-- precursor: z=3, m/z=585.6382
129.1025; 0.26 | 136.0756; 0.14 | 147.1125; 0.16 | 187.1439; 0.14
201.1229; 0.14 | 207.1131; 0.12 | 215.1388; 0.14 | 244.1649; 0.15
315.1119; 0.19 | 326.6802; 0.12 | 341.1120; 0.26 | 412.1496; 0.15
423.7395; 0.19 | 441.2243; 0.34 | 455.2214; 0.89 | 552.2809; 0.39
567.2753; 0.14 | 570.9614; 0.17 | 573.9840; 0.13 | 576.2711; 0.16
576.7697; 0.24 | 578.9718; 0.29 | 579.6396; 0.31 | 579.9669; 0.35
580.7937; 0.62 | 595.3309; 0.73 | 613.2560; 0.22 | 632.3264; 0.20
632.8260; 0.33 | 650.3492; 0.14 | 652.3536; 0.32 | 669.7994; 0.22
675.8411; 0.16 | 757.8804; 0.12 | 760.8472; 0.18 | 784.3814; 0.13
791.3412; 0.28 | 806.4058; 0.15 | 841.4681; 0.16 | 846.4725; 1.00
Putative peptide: TRSLHGPC[Carbamidomethyl]PVTTFGPK [0.90]
Elemental formula: C77H123N23O22S | Explained intensity: 57% | Bond coverage: 6 of 15 | Precursor neutral mass: 1753.893 Da
Peak labels: {"y_1-18": 129.1025, "y_1": 147.1125, "SL internal": 201.1229, "y_2": 244.1649, "GPC[Carbamidomethyl] internal": 315.1119, "b_6^2+": 326.6802, "y_8^2+": 423.7395, "b_8^2+": 455.2214, "y_10^2+": 552.2809, "p-18^3+": 579.6396, "p-17^3+": 579.9669, "y_11^2+": 580.7937, "b_5": 595.3309, "y_6": 650.3492, "b_6": 652.3536, "y_8": 846.4725}

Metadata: Conditions of this sample: run type: standard. The method of fragmentation was HCD. The sample consists of synthetic peptides.